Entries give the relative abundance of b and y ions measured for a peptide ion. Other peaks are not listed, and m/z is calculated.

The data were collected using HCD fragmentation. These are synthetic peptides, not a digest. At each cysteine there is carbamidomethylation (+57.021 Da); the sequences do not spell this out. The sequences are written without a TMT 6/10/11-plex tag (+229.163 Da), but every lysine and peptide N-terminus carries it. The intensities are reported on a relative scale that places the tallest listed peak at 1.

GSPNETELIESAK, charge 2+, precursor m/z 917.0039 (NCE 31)
287.19 0.21 <b1>,
374.22 1.00 <b2>,
376.28 0.79 <y1>,
447.31 0.36 <y2>,
534.34 1.00 <y3>,
663.39 0.93 <y4>,
714.36 0.50 <b5>,
730.40 0.07 <y11(2+)>,
773.91 0.07 <y12(2+)>,
776.47 0.43 <y5>,
815.41 0.29 <b6>,
889.56 0.50 <y6>,
944.45 0.64 <b7>,
1018.60 0.21 <y7>,
1057.54 0.64 <b8>,
1119.65 0.50 <y8>,
1170.62 0.71 <b9>,
1299.66 0.71 <b10>,
1386.69 0.21 <b11>,
1457.73 0.29 <b12>,
1459.78 0.79 <y11>,
1546.82 0.14 <y12>

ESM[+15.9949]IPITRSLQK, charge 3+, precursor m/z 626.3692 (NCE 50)
359.21 0.65 <b1>,
376.28 0.57 <y1>,
430.78 0.19 <y5(2+)>,
446.24 1.00 <b2>,
481.30 0.04 <y6(2+)>,
504.33 0.38 <y2>,
593.28 0.29 <b3>,
617.42 0.22 <y3>,
642.91 0.04 <y9(2+)>,
704.45 0.39 <y4>,
961.60 0.03 <y6>,
1171.74 0.13 <y8>

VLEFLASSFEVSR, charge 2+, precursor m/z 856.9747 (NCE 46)
175.12 0.66 <y1>,
262.15 0.18 <y2>,
329.24 1.00 <b1>,
361.22 0.30 <y3>,
442.32 0.43 <b2>,
490.26 0.07 <y4>,
571.37 0.89 <b3>,
637.33 0.06 <y5>,
718.43 0.69 <b4>,
724.36 0.06 <y6>,
811.39 0.05 <y7>,
831.52 0.25 <b5>,
882.43 0.07 <y8>,
902.55 0.11 <b6>,
989.59 0.04 <b7>,
995.52 0.05 <y9>,
1076.62 0.01 <b8>,
1142.58 0.06 <y10>,
1271.63 0.02 <y11>,
1384.71 0.04 <y12>,
1538.83 0.02 <b12>

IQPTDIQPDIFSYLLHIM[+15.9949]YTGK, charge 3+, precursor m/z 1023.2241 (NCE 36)
343.25 0.16 <b1>,
376.28 0.07 <y1>,
433.30 0.12 <y2>,
471.31 0.26 <b2>,
534.34 0.14 <y3>,
547.80 0.08 <y7(2+)>,
604.34 0.02 <y8(2+)>,
660.88 0.03 <y9(2+)>,
669.41 0.04 <b4>,
697.41 0.22 <y4>,
784.44 0.43 <b5>,
844.44 0.18 <y5>,
897.52 0.24 <b6>,
957.53 0.15 <y6>,
1022.04 0.03 <y15(2+)>,
1025.58 1.00 <b7>,
1056.07 0.05 <b16(2+)>,
1094.59 0.10 <y7>,
1207.67 0.05 <y8>,
1237.66 0.23 <b9>,
1350.75 0.10 <b10>,
1497.82 0.03 <b11>,
1584.85 0.03 <b12>,
1974.08 0.05 <b15>